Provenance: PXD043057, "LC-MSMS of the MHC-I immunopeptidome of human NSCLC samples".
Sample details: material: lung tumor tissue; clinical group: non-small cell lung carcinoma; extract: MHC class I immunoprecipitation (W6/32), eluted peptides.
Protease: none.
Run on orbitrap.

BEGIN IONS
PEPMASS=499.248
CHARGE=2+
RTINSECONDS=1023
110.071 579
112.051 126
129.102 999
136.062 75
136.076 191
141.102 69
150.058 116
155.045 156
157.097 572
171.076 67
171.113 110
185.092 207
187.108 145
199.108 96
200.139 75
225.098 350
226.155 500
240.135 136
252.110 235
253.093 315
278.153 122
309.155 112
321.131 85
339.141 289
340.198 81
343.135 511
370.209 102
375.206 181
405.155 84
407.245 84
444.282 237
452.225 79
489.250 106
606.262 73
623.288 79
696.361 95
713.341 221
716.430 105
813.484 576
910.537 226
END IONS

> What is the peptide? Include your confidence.
GNISHNPKM
Estimated confidence: 99%

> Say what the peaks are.
H immonium = 110.07, y1 = 150.06, b2-NH3 = 155.05, y2 = 278.15, y3 = 375.21, y4 = 489.25, b6-NH3 = 606.26, b6 = 623.29, y6 = 713.34
Likely co-fragmented peptide: SPPSGKPKSL (2+), giving b2 = 185.09, y4 = 444.28, y7 = 716.43, y8 = 813.48, y9 = 910.54